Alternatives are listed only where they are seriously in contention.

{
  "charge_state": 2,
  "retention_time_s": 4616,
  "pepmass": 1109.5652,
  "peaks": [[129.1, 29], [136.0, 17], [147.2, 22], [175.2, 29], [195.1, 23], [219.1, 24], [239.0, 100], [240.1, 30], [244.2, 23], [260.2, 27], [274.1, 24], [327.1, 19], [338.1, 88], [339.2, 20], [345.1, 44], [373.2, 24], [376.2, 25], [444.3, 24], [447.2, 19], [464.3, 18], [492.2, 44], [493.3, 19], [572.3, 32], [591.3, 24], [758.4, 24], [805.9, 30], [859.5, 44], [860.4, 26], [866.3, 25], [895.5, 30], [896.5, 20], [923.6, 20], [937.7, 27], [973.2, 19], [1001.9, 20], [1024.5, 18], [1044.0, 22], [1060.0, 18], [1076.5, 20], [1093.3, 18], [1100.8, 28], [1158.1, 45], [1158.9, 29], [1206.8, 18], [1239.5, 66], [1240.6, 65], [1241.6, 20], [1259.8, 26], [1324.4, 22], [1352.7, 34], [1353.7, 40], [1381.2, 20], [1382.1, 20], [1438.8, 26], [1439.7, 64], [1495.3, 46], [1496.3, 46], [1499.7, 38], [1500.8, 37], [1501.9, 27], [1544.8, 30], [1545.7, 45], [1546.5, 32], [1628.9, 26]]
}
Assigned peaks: 1239.5: y11, 1240.6: y11 isotope, 345.1: b4, 492.2: b5, 1499.7: y13, 1500.8: y13 isotope, 1352.7: y12, 572.3: y5, 895.5: y8, 129.1: y1-H2O, 1100.8: prec-H2O^2, 260.2: y2, 937.7: y16^2, 866.3: b8, 444.3: y4, 758.4: y7, 373.2: y3, 274.1: b3, 591.3: b6, 147.2: y1, 923.6: b17^2, 896.5: y8 isotope, 327.1: b4-H2O, 493.3: b5 isotope, 973.2: y17^2, 1024.5: y9, 464.3: a5
Plausible peptides: {"SGEAFVQFLSQEHADQALLK": 0.99}
Molecular formula: C99H152N26O32; Monoisotopic mass: 2217.1066 Da; Error: +4.2 ppm; Intensity explained: 41%; Backbone bonds with an ion: 15 of 19; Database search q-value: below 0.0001; Order not shown by the fragments: S1-E3, S10-Q11, A14-D15

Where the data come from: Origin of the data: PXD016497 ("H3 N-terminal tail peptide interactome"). The specimen is from Xenopus laevis. The study asks why the histone variant H3.3, and in particular its serine 31, is required for Xenopus gastrulation. Biotinylated H3.3 N-terminal tail peptides (wild type, S31A, phospho-mimic S31D) were used as baits in pull-downs from interphase or mitotic Xenopus egg extracts to identify proteins attracted or repelled by the S31 change. Recorded for this sample: material: egg extract; extract: biotinylated H3.3 N-terminal tail peptide pull-down, streptavidin beads. The proteins underwent trypsin digestion. Fragmentation was carried out by HCD, with Orbitrap Fusion as the instrument. Fragments were measured at unit resolution, so match them within 0.5 m/z.